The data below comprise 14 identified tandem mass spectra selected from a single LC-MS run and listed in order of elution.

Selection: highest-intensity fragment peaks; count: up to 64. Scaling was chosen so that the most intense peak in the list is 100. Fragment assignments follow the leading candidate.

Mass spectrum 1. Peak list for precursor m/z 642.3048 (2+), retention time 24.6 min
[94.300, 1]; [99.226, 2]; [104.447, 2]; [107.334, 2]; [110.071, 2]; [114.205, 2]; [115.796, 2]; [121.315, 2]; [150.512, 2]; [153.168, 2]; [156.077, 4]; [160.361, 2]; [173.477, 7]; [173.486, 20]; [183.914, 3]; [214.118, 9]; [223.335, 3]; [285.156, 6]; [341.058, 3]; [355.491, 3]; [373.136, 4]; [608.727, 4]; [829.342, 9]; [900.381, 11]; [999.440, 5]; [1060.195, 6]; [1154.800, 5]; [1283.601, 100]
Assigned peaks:
156.077 y1
829.342 y10
900.381 y11
999.440 y12
214.118 b3
285.156 b4
1283.601 precursor
110.071 imm(H)
Sequence: AAAAVASGGGVGGDSH
Reliability: highly likely
PTMs: none
Chemical formula: C51H82N18O21
Calculated monoisotopic mass: 1282.5902 Da
Share of listed intensity explained: 65%
Protein: Leucine-rich repeat-containing protein 4B (LRRC4B, Q9NT99)
Precursor neutral mass: 1282.595 Da

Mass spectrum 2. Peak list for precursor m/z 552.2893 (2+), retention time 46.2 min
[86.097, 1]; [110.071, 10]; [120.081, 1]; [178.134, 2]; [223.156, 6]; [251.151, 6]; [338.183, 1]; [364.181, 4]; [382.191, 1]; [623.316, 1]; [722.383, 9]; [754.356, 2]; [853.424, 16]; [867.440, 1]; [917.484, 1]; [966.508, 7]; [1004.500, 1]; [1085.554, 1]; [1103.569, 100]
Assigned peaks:
722.383 y6
853.424 y7
966.508 y8
251.151 b2
382.191 b3
364.181 b3-H2O
223.156 a2
1103.569 precursor
86.097 imm(L/I)
110.071 imm(H)
Sequence: HLMPTRYSV
Reliability: highly likely
PTMs: none
Chemical formula: C49H78N14O13S
Calculated monoisotopic mass: 1102.5593 Da
Share of listed intensity explained: 93%
Protein: Large ribosomal subunit protein eL27 (RPL27, P61353)
Precursor neutral mass: 1102.564 Da

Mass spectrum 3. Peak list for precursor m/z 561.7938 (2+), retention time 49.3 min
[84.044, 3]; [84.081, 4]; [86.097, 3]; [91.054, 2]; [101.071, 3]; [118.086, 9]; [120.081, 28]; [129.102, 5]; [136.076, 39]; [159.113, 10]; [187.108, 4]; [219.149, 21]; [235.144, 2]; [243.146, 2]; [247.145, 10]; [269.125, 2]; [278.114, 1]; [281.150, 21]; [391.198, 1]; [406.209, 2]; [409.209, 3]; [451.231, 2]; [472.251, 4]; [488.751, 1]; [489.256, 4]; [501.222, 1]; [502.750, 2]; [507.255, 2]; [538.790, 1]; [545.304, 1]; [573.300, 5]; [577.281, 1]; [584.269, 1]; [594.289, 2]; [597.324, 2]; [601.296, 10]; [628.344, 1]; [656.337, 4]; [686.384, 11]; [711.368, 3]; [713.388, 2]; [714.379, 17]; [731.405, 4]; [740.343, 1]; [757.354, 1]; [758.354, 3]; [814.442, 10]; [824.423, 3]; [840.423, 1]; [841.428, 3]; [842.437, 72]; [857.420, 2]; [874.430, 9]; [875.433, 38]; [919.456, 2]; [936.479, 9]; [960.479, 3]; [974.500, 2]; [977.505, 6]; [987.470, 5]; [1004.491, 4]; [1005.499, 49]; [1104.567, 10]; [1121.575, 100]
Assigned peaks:
118.086 y1
281.150 y2
409.209 y3
936.479 y7
187.108 b2
472.251 b4
601.296 b5
714.379 b6
842.437 b7
1005.499 b8
391.198 y3-H2O
919.456 y7-NH3
584.269 b5-NH3
824.423 b7-H2O
159.113 a2
573.300 a5
686.384 a6
814.442 a7
977.505 a8
84.044 imm(E-H2O)
86.097 imm(L/I)
101.071 imm(Q)
136.076 imm(Y)
Sequence: SVEREIQYV
Reliability: almost certain
PTMs: none
Chemical formula: C49H79N13O17
Calculated monoisotopic mass: 1121.5717 Da
Share of listed intensity explained: 50%
Protein: Cyclic AMP-dependent transcription factor ATF-5 (ATF5, Q9Y2D1)
Precursor neutral mass: 1121.573 Da

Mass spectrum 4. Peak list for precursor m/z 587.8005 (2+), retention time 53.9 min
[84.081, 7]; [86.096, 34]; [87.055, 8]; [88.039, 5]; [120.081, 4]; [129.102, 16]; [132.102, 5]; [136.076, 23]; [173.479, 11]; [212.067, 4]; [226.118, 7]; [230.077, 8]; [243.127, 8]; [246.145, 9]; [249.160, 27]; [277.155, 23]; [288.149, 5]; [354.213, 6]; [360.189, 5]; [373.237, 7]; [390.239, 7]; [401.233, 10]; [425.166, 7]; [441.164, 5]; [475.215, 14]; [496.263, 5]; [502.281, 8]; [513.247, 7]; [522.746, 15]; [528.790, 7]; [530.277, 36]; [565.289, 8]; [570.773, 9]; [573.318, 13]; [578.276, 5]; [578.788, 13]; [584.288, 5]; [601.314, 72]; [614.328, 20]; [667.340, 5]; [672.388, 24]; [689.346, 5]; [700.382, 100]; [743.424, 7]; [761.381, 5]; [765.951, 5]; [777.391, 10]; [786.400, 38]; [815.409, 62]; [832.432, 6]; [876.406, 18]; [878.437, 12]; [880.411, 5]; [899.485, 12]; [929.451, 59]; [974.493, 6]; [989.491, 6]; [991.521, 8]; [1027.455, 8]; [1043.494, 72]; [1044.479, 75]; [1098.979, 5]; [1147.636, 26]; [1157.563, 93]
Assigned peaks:
132.102 y1
246.145 y2
360.189 y3
475.215 y4
288.149 b2
401.233 b3
530.277 b4
601.314 b5
700.382 b6
815.409 b7
929.451 b8
1043.494 b9
513.247 b4-NH3
584.288 b5-NH3
373.237 a3
502.281 a4
573.318 a5
672.388 a6
578.788 precursor-H2O 2+
230.077 internal DN
86.096 imm(L/I)
87.055 imm(N)
88.039 imm(D)
Sequence: RMIEAVDNNL
Reliability: almost certain
PTMs: none
Chemical formula: C48H83N15O17S
Calculated monoisotopic mass: 1173.5812 Da
Share of listed intensity explained: 50%
Protein: Anoctamin-6 (ANO6, Q4KMQ2)
Precursor neutral mass: 1173.586 Da

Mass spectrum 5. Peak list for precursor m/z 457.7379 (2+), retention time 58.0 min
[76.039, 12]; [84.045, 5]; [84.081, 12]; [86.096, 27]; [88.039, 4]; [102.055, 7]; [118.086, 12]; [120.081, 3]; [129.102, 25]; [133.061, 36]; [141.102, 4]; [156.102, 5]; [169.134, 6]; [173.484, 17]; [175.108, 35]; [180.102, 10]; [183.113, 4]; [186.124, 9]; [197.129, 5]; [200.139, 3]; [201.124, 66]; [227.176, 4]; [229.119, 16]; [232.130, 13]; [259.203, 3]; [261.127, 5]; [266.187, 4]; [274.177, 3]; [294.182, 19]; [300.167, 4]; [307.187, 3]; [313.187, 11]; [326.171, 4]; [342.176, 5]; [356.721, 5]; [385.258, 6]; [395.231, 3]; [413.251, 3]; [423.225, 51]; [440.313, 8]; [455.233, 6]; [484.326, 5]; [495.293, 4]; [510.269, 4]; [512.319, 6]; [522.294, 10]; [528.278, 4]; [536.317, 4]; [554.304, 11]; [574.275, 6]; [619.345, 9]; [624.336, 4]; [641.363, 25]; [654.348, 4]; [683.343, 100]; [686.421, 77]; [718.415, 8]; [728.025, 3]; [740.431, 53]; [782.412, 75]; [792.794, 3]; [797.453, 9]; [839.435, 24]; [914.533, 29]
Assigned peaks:
76.039 y1
133.061 y2
232.130 y3
654.348 y7
261.127 b2
455.233 b4
554.304 b5
683.343 b6
782.412 b7
839.435 b8
197.129 b2-CH4SO
294.182 b3-CH4SO
619.345 b6-CH4SO
718.415 b7-CH4SO
326.171 internal PVE
423.225 internal PPVE
522.294 internal PPVEV
84.045 imm(E-H2O)
86.096 imm(L/I)
102.055 imm(E)
Sequence: LM(+15.99)PPVEVGG
Reliability: almost certain
PTMs: oxidation on M2
Chemical formula: C40H67N9O13S
Calculated monoisotopic mass: 913.4579 Da
Share of listed intensity explained: 45%
Protein: Transmembrane emp24 domain-containing protein 1 (TMED1, Q13445)
Precursor neutral mass: 913.461 Da

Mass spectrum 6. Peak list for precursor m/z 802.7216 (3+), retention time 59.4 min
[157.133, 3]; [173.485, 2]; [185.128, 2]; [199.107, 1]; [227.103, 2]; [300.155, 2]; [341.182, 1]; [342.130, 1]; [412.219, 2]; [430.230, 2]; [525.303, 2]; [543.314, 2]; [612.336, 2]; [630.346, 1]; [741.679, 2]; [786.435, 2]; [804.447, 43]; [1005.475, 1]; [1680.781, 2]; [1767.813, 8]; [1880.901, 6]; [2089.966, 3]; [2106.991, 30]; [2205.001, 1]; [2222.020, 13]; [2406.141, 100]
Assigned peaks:
1680.781 y15
1767.813 y16
1880.901 y17
1005.475 y18 2+
2106.991 y19
2222.020 y20
185.128 b2
300.155 b3
2089.966 y19-NH3
2205.001 y20-NH3
157.133 a2
2406.141 precursor
342.130 internal DPE
Sequence: ALDPEISSGEGLRYQKLGDEDN
Reliability: highly likely
PTMs: none
Chemical formula: C101H160N28O40
Calculated monoisotopic mass: 2405.1347 Da
Share of listed intensity explained: 73%
Protein: Desmocollin-1 (DSC1, Q08554)
Precursor neutral mass: 2405.143 Da

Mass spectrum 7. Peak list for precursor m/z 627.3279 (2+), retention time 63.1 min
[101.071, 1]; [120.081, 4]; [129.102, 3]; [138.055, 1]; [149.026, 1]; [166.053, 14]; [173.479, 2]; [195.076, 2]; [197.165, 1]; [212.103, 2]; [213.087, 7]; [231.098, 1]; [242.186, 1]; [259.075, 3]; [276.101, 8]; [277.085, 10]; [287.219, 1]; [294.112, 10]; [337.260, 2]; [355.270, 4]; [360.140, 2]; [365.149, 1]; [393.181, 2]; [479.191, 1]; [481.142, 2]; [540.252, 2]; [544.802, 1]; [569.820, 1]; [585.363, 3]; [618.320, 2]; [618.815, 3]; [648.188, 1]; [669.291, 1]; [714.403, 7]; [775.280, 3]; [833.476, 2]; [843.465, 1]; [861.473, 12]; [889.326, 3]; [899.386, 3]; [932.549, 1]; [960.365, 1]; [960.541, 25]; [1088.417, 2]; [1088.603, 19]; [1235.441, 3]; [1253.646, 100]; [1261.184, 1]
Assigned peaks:
166.053 y1
294.112 y2
393.181 y3
540.252 y4
669.291 y5
899.386 y7
242.186 b2
355.270 b3
585.363 b5
714.403 b6
861.473 b7
960.541 b8
1088.603 b9
544.802 b9 2+
276.101 y2-H2O
277.085 y2-NH3
337.260 b3-H2O
843.465 b7-H2O
833.476 a7
932.549 a8
618.320 precursor-H2O 2+
618.815 precursor-NH3 2+
1253.646 precursor
213.087 internal TE-H2O
231.098 internal TE
360.140 internal TEE
101.071 imm(Q)
120.081 imm(F)
Sequence: KLITEEFVQM(+15.99)
Reliability: almost certain
PTMs: oxidation on M10
Chemical formula: C56H92N12O18S
Calculated monoisotopic mass: 1252.6373 Da
Share of listed intensity explained: 87%
Protein: Necdin (NDN, Q99608)
Precursor neutral mass: 1252.641 Da

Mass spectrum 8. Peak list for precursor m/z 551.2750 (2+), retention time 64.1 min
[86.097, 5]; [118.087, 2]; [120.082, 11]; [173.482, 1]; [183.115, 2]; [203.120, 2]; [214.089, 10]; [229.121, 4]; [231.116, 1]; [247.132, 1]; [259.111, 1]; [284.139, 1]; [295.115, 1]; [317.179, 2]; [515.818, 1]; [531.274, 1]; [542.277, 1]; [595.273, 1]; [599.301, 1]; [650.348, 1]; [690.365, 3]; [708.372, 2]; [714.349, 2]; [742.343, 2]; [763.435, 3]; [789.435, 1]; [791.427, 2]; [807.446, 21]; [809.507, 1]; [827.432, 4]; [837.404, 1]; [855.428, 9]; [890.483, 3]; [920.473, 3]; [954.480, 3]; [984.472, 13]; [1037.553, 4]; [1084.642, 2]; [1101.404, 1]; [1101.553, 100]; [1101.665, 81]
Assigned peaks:
118.087 y1
247.132 y2
807.446 y7
954.480 y8
295.115 b2
595.273 b5
742.343 b6
855.428 b7
984.472 b8
229.121 y2-H2O
789.435 y7-H2O
890.483 y8-CH4SO
231.116 b2-CH4SO
531.274 b5-CH4SO
791.427 b7-CH4SO
920.473 b8-CH4SO
714.349 a6
827.432 a7
542.277 precursor-H2O 2+
1101.553 precursor
86.097 imm(L/I)
120.082 imm(F)
Sequence: FM(+15.99)GSRFIEV
Reliability: almost certain
PTMs: oxidation on M2
Chemical formula: C50H76N12O14S
Calculated monoisotopic mass: 1100.5325 Da
Share of listed intensity explained: 61%
Protein: RNA-binding protein 12B (RBM12B, Q8IXT5)
Precursor neutral mass: 1100.535 Da

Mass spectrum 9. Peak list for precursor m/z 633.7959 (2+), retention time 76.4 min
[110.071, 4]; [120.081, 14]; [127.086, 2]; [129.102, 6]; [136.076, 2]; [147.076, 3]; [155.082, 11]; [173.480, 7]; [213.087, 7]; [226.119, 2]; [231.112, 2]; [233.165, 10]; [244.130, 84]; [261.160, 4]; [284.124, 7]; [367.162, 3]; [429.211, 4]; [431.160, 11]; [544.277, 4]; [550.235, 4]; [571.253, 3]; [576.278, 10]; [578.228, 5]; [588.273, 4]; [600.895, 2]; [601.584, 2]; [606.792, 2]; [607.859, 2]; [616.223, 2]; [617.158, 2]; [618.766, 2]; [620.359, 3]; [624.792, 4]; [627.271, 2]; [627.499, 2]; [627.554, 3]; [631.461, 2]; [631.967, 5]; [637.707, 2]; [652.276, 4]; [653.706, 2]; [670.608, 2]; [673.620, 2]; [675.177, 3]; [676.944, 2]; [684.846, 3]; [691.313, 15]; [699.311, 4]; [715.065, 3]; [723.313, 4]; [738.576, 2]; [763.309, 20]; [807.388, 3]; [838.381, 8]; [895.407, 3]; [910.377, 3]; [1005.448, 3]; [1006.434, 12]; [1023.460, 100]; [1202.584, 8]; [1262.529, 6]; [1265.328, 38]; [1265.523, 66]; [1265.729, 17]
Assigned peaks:
147.076 y2
244.130 y3
429.211 y5
576.278 y6
723.313 y7
1006.434 y10
261.160 b2
544.277 b5
691.313 b6
838.381 b7
895.407 b8
1023.460 b9
226.119 y3-H2O
1005.448 b9-H2O
233.165 a2
624.792 precursor-H2O 2+
127.086 internal PG-CO
155.082 internal PG
213.087 internal PD
284.124 internal PDA
431.160 internal PDAM(+15.99)
578.228 internal PDAM(+15.99)F
120.081 imm(F)
Sequence: FLPDAM(+15.99)FGQPGA
Reliability: almost certain
PTMs: oxidation on M6
Chemical formula: C58H83N13O17S
Calculated monoisotopic mass: 1265.5751 Da
Share of listed intensity explained: 56%
Protein: YTH domain-containing family protein 2 (YTHDF2, Q9Y5A9)
Precursor neutral mass: 1265.577 Da

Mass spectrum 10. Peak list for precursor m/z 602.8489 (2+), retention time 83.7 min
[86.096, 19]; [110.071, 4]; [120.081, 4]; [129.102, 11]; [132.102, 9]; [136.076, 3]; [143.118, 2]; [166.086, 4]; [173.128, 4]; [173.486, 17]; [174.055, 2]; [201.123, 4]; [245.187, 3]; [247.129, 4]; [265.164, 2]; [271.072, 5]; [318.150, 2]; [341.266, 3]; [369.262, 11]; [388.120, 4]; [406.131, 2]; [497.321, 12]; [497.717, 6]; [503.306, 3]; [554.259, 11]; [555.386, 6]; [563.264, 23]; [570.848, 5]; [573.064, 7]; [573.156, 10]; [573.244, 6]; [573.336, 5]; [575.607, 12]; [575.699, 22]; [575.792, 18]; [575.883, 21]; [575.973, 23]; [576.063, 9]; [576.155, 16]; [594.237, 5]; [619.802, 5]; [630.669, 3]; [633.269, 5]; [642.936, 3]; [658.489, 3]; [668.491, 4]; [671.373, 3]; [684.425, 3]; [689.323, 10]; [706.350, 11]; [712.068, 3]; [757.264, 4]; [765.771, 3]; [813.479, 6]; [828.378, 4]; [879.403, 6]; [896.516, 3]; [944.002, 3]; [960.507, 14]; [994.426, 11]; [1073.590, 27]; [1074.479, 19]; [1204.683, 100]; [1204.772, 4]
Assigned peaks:
132.102 y1
245.187 y2
555.386 b5
684.425 b6
813.479 b7
960.507 b8
1073.590 b9
570.848 precursor-CH4SO 2+
1204.683 precursor
86.096 imm(L/I)
Sequence: KLLSIEEM(+15.99)LI
Reliability: highly likely
PTMs: oxidation on M8
Chemical formula: C54H97N11O17S
Calculated monoisotopic mass: 1203.6785 Da
Share of listed intensity explained: 32%
Protein: Fucose-1-phosphate guanylyltransferase (FPGT, O14772)
Precursor neutral mass: 1203.683 Da

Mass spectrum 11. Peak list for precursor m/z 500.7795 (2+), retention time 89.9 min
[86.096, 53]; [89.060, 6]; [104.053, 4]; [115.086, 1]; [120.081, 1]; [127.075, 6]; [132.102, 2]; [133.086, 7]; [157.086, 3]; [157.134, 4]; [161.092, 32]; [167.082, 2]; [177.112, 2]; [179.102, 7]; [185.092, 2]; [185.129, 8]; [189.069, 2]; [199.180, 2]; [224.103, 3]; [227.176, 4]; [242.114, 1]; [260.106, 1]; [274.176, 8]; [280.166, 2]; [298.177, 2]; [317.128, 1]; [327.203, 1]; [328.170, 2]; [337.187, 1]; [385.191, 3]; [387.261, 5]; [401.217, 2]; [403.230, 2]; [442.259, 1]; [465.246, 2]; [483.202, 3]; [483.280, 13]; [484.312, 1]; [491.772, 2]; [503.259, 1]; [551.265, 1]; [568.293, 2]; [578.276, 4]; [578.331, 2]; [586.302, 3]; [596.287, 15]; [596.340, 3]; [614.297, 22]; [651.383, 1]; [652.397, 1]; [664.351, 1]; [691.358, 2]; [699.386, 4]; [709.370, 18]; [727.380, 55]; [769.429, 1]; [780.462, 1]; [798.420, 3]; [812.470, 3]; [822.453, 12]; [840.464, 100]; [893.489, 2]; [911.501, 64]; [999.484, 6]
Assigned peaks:
161.092 y2
274.176 y3
387.261 y4
189.069 b2
260.106 b3
317.128 b4
614.297 b7
727.380 b8
840.464 b9
911.501 b10
483.202 b6-H2O
596.287 b7-H2O
709.370 b8-H2O
822.453 b9-H2O
893.489 b10-H2O
586.302 a7
699.386 a8
812.470 a9
491.772 precursor-H2O 2+
157.134 internal LA-CO
167.082 internal PS-H2O
185.092 internal PS
185.129 internal LA
199.180 internal LL-CO
224.103 internal GPS-H2O
227.176 internal LL
242.114 internal GPS
280.166 internal PSL-H2O
298.177 internal PSL
86.096 imm(L/I)
104.053 imm(M)
Sequence: MGAGPSLLLAA
Reliability: almost certain
PTMs: none
Chemical formula: C44H77N11O13S
Calculated monoisotopic mass: 999.5423 Da
Share of listed intensity explained: 83%
Protein: Dipeptidyl peptidase 1 (CTSC, P53634)
Precursor neutral mass: 999.544 Da

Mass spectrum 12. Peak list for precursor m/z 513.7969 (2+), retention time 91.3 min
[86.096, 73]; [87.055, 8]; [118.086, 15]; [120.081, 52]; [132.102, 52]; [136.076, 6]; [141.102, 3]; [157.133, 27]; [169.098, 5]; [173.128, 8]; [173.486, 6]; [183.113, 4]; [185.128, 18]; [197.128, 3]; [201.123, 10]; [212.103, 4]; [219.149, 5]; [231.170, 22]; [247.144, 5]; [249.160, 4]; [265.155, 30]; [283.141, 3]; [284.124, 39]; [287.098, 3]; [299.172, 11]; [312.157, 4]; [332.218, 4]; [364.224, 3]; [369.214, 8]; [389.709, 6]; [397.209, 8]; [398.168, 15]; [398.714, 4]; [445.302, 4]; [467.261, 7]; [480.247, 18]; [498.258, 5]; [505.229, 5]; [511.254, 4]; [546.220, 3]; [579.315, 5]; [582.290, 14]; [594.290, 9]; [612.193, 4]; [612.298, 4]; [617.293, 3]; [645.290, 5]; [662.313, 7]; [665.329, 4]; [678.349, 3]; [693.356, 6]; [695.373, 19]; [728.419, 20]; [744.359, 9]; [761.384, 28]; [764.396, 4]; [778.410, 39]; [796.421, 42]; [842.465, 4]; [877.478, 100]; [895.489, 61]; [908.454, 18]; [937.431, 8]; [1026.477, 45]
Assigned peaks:
132.102 y1
231.170 y2
332.218 y3
445.302 y4
728.419 y7
842.465 y8
185.128 b2
299.172 b3
467.261 b5
582.290 b6
695.373 b7
796.421 b8
895.489 b9
678.349 b7-NH3
778.410 b8-H2O
877.478 b9-H2O
157.133 a2
141.102 internal PA-CO
169.098 internal PA
173.128 internal TV-CO
183.113 internal TV-H2O
201.123 internal TV
212.103 internal NP
283.141 internal NPA
284.124 internal PAD
397.209 internal PADI
398.168 internal NPAD
498.258 internal PADIT
86.096 imm(L/I)
87.055 imm(N)
Sequence: ALNPADITVL
Reliability: almost certain
PTMs: none
Chemical formula: C46H79N11O15
Calculated monoisotopic mass: 1025.5757 Da
Share of listed intensity explained: 65%
Protein: Negative elongation factor C/D (NELFCD, Q8IXH7)
Precursor neutral mass: 1025.579 Da
Probably co-isolated: YLDNGVVFV (2+, m/z 513.27): y1 118.086, y2 265.155, y3 364.224, b6 662.313, b7 761.384, b8 908.454

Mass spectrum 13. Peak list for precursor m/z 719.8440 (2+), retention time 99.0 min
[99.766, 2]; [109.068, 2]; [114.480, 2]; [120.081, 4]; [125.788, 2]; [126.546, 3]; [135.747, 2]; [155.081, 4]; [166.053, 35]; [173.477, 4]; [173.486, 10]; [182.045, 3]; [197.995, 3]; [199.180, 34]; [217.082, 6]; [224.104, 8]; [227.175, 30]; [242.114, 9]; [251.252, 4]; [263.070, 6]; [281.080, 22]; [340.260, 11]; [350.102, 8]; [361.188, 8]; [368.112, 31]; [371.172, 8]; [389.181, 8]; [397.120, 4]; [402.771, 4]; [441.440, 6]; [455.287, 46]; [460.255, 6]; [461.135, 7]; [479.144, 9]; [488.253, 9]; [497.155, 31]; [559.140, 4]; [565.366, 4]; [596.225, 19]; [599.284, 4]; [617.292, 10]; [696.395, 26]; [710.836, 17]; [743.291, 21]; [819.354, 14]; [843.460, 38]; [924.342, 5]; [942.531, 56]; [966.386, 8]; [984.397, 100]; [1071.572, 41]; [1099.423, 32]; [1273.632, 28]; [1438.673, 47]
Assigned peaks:
166.053 y1
281.080 y2
368.112 y3
497.155 y4
596.225 y5
743.291 y6
984.397 y9
1099.423 y10
227.175 b2
340.260 b3
455.287 b4
696.395 b7
843.460 b8
942.531 b9
1071.572 b10
1273.632 b12
217.082 y2-CH4SO
263.070 y2-H2O
350.102 y3-H2O
479.144 y4-H2O
966.386 y9-H2O
199.180 a2
710.836 precursor-H2O 2+
1438.673 precursor
155.081 internal PG
224.104 internal PGS-H2O
242.114 internal PGS
389.181 internal PGSF
488.253 internal PGSFV
617.292 internal PGSFVE
120.081 imm(F)
Sequence: LLLDPGSFVESDM(+15.99)
Reliability: almost certain
PTMs: oxidation on M13
Chemical formula: C63H99N13O23S
Calculated monoisotopic mass: 1437.6697 Da
Share of listed intensity explained: 87%
Protein: Propionyl-CoA carboxylase beta chain, mitochondrial (PCCB, P05166)
Precursor neutral mass: 1437.673 Da

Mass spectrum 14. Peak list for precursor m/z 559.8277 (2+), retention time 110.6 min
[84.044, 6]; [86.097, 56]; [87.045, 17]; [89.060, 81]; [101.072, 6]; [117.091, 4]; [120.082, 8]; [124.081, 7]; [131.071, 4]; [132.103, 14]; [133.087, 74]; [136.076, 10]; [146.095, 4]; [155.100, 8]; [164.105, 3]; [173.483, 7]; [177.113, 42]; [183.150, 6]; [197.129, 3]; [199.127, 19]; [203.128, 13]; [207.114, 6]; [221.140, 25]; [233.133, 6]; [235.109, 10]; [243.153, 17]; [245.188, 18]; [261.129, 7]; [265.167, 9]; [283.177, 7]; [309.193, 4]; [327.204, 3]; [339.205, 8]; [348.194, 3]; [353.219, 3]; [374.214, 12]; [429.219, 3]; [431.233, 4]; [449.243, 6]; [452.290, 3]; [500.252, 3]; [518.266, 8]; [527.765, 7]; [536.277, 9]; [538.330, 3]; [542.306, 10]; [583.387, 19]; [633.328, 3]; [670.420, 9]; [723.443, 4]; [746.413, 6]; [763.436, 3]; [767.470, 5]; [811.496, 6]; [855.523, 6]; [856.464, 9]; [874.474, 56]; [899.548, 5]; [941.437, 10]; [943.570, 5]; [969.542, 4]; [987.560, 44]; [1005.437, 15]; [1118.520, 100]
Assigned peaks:
132.103 y1
245.188 y2
583.387 y5
670.420 y6
235.109 b2
348.194 b3
449.243 b4
536.277 b5
633.328 b6
746.413 b7
874.474 b8
987.560 b9
431.233 b4-H2O
518.266 b5-H2O
856.464 b8-H2O
969.542 b9-H2O
207.114 a2
339.205 internal PLQ
452.290 internal PLQL
84.044 imm(Q-NH3)
86.097 imm(L/I)
101.072 imm(Q)
136.076 imm(Y)
Sequence: YALTSPLQLL
Reliability: almost certain
PTMs: none
Chemical formula: C53H87N11O15
Calculated monoisotopic mass: 1117.6383 Da
Share of listed intensity explained: 35%
Protein: Forkhead box protein K1 (FOXK1, P85037)
Precursor neutral mass: 1117.641 Da

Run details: The origin of the sample is Homo sapiens. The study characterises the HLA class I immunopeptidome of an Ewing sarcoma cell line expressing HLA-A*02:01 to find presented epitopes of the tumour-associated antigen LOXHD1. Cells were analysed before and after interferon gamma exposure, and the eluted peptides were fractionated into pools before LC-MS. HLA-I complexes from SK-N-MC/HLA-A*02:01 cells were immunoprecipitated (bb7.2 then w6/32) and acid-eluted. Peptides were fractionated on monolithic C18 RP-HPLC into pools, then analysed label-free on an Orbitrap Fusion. There was no protease digestion in this experiment. The mass spectrometer was Orbitrap Fusion.